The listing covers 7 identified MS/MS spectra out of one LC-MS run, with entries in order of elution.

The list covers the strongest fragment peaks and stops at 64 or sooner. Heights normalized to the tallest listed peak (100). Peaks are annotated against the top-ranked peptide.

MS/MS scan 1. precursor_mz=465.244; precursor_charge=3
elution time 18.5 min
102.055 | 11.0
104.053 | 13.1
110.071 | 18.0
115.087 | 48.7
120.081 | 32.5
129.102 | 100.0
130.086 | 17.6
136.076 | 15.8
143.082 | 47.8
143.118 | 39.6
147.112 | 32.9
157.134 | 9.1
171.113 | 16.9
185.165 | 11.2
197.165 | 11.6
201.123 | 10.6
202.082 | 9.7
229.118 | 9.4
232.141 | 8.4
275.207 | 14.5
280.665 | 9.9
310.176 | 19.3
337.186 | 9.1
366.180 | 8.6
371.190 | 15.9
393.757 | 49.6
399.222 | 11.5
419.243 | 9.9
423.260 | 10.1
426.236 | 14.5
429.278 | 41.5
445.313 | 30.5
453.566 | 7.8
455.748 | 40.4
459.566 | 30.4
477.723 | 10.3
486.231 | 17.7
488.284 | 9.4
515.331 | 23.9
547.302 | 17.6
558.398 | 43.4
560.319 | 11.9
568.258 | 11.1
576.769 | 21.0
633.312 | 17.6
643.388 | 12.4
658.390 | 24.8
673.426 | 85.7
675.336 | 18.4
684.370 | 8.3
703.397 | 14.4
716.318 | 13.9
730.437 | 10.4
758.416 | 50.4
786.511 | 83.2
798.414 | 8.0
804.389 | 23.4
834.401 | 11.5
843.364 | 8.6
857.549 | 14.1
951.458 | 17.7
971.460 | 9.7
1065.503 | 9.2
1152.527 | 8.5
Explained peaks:
ion	m/z
Imm-E	102.055
Imm-H	110.071
Imm-F	120.081
y1-H2O	129.102
y1-NH3	130.086
Imm-Y	136.076
y1	147.112
y4²⁺	280.665
y2	310.176
internal DHI	366.180
y3	423.260
b4-NH3	426.236
prec-NH3³⁺	459.566
b8-NH3²⁺	477.723
b8²⁺	486.231
y4	560.319
y9-NH3²⁺	568.258
y9²⁺	576.769
y10²⁺	633.312
y6	804.389
b7	834.401
y7	951.458
b8	971.460
y8	1065.503
y9	1152.527
Best hit: KLSNFEDHIYK
ID confidence: very strong

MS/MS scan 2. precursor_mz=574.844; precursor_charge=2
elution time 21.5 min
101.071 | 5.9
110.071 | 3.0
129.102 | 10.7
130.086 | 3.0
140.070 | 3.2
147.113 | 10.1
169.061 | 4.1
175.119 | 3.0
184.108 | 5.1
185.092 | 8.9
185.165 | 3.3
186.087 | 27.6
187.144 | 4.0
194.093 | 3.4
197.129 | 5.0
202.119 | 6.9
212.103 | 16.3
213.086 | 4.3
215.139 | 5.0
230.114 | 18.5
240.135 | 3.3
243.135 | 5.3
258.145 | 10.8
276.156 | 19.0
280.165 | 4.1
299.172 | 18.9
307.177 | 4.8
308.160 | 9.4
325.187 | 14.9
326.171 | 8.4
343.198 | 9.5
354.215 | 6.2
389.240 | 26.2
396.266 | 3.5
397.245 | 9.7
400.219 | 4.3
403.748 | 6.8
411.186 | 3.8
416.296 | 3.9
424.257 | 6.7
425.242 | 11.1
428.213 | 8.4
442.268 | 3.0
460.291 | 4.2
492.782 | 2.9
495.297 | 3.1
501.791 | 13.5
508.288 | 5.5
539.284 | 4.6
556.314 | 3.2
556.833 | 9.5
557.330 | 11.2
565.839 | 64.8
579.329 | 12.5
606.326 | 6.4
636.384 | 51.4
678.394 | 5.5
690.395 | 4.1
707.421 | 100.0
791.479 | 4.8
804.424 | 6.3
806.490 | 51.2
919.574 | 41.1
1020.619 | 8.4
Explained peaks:
ion	m/z
a1	101.071
y1-H2O	129.102
y1-NH3	130.086
y1	147.113
internal TL-CO	187.144
internal TL-H2O	197.129
a2	202.119
b2-H2O	212.103
b2-NH3	213.086
internal TL	215.139
b2	230.114
b3-H2O	325.187
b3-NH3	326.171
b3	343.198
y6²⁺	354.215
y7²⁺	403.748
y3	416.296
b4-H2O	424.257
b4-NH3	425.242
b4	442.268
y8²⁺	460.291
b9-H2O²⁺	492.782
b5-H2O	495.297
b9²⁺	501.791
prec-H2O²⁺	565.839
y5	636.384
y6-NH3	690.395
y6	707.421
y7	806.490
y8	919.574
y9	1020.619
Best hit: QTLVAGYLRK
ID confidence: very strong

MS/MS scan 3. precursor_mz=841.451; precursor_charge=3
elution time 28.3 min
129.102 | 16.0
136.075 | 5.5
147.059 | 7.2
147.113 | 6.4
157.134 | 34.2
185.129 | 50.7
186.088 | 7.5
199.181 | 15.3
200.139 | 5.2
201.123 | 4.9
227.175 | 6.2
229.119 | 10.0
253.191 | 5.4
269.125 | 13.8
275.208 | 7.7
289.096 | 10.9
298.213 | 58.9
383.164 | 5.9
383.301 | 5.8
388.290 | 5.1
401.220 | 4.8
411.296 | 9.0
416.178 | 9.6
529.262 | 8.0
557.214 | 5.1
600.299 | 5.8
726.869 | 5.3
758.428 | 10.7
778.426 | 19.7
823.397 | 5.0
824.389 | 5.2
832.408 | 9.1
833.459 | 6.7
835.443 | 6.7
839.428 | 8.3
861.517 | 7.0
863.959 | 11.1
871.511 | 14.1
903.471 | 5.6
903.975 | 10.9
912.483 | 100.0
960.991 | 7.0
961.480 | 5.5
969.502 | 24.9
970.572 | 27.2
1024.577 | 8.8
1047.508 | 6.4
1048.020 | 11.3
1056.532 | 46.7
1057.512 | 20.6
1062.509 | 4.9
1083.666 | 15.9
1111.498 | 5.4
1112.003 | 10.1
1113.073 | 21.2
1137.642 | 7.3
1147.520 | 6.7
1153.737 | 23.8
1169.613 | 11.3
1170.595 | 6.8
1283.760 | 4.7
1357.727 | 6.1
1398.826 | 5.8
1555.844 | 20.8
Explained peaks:
ion	m/z
y1-H2O	129.102
Imm-Y	136.075
y1	147.113
a2	157.134
b2	185.129
internal IL-CO	199.181
internal IL	227.175
internal NPG	269.125
y2	275.208
internal C[+71.0371]N	289.096
b3	298.213
a4	383.301
y3	388.290
internal LIC[+71.0371]	401.220
b4	411.296
y13²⁺	778.426
y14²⁺	835.443
y7	861.517
y15²⁺	863.959
y16-H2O²⁺	903.471
y16-NH3²⁺	903.975
y16²⁺	912.483
y17-NH3²⁺	960.991
y17²⁺	969.502
y8	1024.577
y18-H2O²⁺	1047.508
y18-NH3²⁺	1048.020
y18²⁺	1056.532
y19²⁺	1113.073
y9	1137.642
y20²⁺	1169.613
y11	1357.727
y13	1555.844
Best hit: AILIC[+71.0371]NPGNPTGYLYSKEEIKK
ID confidence: strong

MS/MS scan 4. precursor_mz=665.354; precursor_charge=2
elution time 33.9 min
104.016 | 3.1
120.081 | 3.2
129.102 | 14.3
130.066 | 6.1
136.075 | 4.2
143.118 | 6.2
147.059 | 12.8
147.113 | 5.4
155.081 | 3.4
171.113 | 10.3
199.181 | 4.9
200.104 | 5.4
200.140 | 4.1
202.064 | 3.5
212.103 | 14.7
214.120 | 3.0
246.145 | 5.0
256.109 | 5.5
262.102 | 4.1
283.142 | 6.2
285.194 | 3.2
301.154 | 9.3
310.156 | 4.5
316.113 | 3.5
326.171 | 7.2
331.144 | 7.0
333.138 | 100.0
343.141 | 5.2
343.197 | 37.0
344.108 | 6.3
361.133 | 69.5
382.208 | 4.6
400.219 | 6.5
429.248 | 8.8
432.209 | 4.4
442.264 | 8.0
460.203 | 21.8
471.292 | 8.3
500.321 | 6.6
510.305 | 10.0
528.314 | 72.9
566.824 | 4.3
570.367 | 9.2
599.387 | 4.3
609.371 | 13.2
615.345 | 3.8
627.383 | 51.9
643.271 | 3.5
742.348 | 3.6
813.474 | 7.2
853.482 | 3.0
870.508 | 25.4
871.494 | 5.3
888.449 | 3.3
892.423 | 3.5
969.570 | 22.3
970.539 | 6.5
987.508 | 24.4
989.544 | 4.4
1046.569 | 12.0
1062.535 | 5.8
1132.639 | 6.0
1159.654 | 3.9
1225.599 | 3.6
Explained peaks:
ion	m/z
a1	147.059
internal PN	212.103
internal VGG	214.120
y2	246.145
y3-NH3	326.171
a2	333.138
y3	343.197
b2	361.133
a3	432.209
y4	442.264
b3	460.203
y5	570.367
b6-H2O	643.271
b7-H2O	742.348
y8	813.474
y9-NH3	853.482
y9	870.508
b8	888.449
y10	969.570
b9	987.508
Best hit: C[+71.0371]WVGGSVKVPNL
ID confidence: strong

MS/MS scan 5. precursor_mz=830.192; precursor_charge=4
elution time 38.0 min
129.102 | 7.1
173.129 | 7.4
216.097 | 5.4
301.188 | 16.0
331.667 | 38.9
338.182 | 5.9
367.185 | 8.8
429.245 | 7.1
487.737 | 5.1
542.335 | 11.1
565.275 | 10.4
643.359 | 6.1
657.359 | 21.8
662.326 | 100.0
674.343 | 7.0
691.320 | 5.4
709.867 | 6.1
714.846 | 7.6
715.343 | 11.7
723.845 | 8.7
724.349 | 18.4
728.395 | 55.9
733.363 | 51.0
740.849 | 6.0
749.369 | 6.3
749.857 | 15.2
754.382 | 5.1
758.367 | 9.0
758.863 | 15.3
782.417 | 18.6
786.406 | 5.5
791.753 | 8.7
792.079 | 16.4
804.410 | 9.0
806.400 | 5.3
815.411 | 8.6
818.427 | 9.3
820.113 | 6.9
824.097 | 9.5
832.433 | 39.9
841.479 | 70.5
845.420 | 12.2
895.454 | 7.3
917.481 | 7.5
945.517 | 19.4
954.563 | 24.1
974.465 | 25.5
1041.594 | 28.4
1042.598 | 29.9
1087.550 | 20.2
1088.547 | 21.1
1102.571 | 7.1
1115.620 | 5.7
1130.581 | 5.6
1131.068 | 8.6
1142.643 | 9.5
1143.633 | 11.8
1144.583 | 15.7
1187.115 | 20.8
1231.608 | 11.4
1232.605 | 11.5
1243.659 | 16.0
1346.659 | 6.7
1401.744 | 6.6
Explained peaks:
ion	m/z
a2	173.129
y6²⁺	331.667
b3	338.182
y7²⁺	367.185
y5	565.275
y6	662.326
b12²⁺	674.343
b6	691.320
b13²⁺	709.867
y7-H2O	715.343
y7	733.363
b22³⁺	791.753
b7	804.410
y8-NH3	815.411
y8	832.433
b16²⁺	895.454
b8	917.481
y9	945.517
y11	1115.620
b21²⁺	1130.581
b22²⁺	1187.115
b23²⁺	1243.659
Best hit: SIHSEHILGKNMAEELKGLDGILVAPGFGER
ID confidence: strong
Probably mixed in: MIRELSDELGSNTSILADLQGPK, charge 3, m/z 829.77; its peaks: y3 301.188, y4 429.245, y5 542.335, b5 643.359, y6 657.359, y7 728.395, y8 841.479, b7 845.420, y9 954.563, b8 974.465, y10 1041.594, b9 1087.550, y11 1142.643, b11 1231.608

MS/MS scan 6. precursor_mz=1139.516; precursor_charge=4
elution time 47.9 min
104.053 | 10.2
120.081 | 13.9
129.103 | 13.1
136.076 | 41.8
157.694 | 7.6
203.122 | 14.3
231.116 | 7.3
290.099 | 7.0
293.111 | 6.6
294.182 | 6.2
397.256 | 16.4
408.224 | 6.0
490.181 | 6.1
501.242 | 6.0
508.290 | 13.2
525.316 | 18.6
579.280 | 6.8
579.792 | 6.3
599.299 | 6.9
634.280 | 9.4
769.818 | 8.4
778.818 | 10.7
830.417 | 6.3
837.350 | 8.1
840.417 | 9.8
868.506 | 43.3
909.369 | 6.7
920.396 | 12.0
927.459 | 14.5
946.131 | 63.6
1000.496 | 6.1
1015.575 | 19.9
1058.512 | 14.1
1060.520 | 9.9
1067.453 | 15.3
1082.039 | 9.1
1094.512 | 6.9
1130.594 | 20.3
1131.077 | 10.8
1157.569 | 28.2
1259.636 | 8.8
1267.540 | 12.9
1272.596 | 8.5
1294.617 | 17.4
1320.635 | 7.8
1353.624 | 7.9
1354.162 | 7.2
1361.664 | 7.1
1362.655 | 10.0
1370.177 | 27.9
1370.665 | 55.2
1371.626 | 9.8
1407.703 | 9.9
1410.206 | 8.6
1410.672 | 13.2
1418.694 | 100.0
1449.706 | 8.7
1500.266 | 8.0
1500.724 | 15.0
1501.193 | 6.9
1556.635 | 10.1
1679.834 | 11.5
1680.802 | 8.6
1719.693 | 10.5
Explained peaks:
ion	m/z
Imm-M	104.053
Imm-F	120.081
Imm-Y	136.076
a2	203.122
b2	231.116
internal SSD	290.099
internal PPV	294.182
y3	397.256
internal PPVN	408.224
y8²⁺	508.290
y4	525.316
b10²⁺	634.280
b13-H2O²⁺	769.818
b13²⁺	778.818
y13²⁺	840.417
y7	868.506
b7	920.396
y23³⁺	946.131
y24³⁺	1000.496
y8	1015.575
b8	1067.453
y17²⁺	1094.512
y9	1130.594
y10	1259.636
b10	1267.540
y22-NH3²⁺	1361.664
y22²⁺	1370.177
y11-NH3	1370.665
y23²⁺	1418.694
b13	1556.635
y13	1679.834
b14	1719.693
Best hit: MVKEC[+71.0371]EEFAESSDYPPVNQLYDMVYEQEDFPFVQHKL
ID confidence: strong

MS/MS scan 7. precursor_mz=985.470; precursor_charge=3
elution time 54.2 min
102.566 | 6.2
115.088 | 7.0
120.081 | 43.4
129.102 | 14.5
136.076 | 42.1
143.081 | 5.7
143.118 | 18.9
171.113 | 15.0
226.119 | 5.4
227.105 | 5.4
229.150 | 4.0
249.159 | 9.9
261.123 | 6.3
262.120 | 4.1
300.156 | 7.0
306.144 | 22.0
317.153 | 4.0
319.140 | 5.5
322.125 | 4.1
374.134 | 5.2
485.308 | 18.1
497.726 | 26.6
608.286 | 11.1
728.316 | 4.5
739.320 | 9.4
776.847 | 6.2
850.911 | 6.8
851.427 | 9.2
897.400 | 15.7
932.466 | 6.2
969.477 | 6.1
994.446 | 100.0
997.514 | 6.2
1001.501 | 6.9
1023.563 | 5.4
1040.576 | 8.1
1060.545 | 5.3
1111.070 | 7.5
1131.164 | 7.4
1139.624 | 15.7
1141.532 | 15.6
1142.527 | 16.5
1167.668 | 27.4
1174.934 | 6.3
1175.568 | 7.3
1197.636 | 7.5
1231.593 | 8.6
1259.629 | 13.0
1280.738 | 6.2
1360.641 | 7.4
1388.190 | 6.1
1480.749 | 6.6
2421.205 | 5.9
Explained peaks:
ion	m/z
Imm-F	120.081
a2	143.118
b2	171.113
b3	300.156
y9²⁺	497.726
y5	608.286
y6	739.320
b15²⁺	850.911
y8	897.400
y9	994.446
b9	1040.576
b10	1139.624
y10	1141.532
y10 M+1	1142.527
Best hit: GLEFPHVFIVGMEEDLFPSAMSMNTR
ID confidence: strong

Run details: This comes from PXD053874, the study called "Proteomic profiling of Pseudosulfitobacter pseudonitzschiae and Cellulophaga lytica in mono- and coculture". The study covers Cellulophaga lytica and Pseudosulfitobacter pseudonitzschiae. The study examines how coculture on agar affects the proteomes of the marine bacteria Pseudosulfitobacter pseudonitzschiae SW and Cellulophaga lytica PlyA2, which interact through microbial hitchhiking. Monocultures of each strain and cocultures were grown on rich marine agar, with four biological replicate plates per condition, and analysed by label-free shotgun proteomics. Conditions of this sample: material: cells from agar colonies; medium: RMAR agar (1.2% agar). Proteolysis: trypsin. Instrument = Orbitrap Exploris 480; fragmentation = HCD.